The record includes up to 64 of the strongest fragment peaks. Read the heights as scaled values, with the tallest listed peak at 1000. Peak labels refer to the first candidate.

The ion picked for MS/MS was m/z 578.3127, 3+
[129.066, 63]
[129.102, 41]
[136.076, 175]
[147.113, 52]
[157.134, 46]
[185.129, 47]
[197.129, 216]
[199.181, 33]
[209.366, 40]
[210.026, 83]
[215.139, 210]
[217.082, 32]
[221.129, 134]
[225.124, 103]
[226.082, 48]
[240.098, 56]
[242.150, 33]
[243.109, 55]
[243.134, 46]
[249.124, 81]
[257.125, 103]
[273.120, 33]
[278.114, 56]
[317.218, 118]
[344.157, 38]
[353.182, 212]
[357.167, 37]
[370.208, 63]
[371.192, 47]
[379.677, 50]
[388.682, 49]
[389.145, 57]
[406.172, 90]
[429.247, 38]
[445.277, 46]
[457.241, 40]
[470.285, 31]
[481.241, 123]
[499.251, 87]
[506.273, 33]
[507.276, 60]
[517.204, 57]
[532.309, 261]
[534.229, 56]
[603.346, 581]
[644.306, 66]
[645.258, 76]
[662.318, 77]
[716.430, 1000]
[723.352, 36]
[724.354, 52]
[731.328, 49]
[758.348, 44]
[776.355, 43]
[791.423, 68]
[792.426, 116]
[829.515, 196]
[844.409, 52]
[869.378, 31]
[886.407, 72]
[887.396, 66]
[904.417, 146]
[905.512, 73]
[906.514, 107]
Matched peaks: {"y1": 147.113, "y3": 317.218, "y4": 445.277, "y5": 532.309, "y6": 603.346, "y7": 716.430, "y8": 829.515, "b2": 243.134, "b3": 371.192, "b4": 499.251, "b5": 662.318, "b6": 776.355, "b7": 904.417, "y1-H2O": 129.102, "y9-H2O++": 470.285, "b2-H2O": 225.124, "b3-H2O": 353.182, "b4-H2O": 481.241, "b5-H2O": 644.306, "b6-H2O": 758.348, "b7-H2O": 886.407, "b7-NH3": 887.396, "a2": 215.139, "int. LA-CO": 157.134, "int. LA": 185.129, "int. IQ": 242.150, "int. NQ": 243.109, "int. QQ": 257.125, "int. SQG": 273.120, "int. YN": 278.114, "int. ASQG": 344.157, "int. IQQ": 370.208, "int. QYN": 406.172, "int. QQYN": 534.229, "Y immonium": 136.076}
Candidate: EIQQYNQILASQGLK
Reliability: 0.99
Theoretical neutral mass: 1731.9155 Da | Precursor mass error: +0.4 ppm | Share of listed intensity explained: 71% | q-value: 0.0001 | Species: Synechocystis sp. | Measured neutral mass: 1731.916 Da

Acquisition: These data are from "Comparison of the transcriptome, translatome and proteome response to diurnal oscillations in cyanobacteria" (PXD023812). The sample was prepared from Synechocystis sp. PCC 6803 substr. GT-I. Sample details: strain: PCC 6803 substrain GT-I; material: cells; medium: BG-11; setting: turbidostat photobioreactor, artificial day-night light regime, 7% CO2. Enzyme used for proteolysis: trypsin. Instrument and fragmentation method: Q Exactive HF, HCD.